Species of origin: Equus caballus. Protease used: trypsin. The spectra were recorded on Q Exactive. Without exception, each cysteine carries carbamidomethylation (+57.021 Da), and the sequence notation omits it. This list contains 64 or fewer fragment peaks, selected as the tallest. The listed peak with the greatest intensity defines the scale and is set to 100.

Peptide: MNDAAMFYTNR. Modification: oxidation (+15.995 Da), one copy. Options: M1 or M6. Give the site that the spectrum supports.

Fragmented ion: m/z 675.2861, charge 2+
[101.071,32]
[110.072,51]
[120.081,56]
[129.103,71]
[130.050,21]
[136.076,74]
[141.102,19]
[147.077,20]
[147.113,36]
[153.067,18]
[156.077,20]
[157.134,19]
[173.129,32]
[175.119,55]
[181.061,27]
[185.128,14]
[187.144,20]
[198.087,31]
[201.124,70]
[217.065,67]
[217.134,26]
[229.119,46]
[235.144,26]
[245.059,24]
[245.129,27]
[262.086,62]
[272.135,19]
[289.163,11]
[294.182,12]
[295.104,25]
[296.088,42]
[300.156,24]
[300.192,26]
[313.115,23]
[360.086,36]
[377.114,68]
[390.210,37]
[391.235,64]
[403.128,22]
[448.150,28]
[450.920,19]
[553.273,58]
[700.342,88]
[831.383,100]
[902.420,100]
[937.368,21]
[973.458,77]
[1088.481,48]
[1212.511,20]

The site is M1, that is, M[Oxidation]NDAAMFYTNR. Supporting ion data: y6 at 831.383, y7 at 902.420 and y8 at 973.458. Fit: M1, not M6.

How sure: 0.99
Identified fragments: 120.081 is F immonium, 136.076 is Y immonium, 175.119 is y1, 198.087 is b2-CH4SO, 245.059 is b2-NH3, 262.086 is b2, 272.135 is y2-NH3, 289.163 is y2, 313.115 is b3-CH4SO, 360.086 is b3-NH3, 377.114 is b3, 390.210 is y3, 448.150 is b4, 553.273 is y4, 700.342 is y5, 831.383 is y6, 902.420 is y7, 973.458 is y8, 1088.481 is y9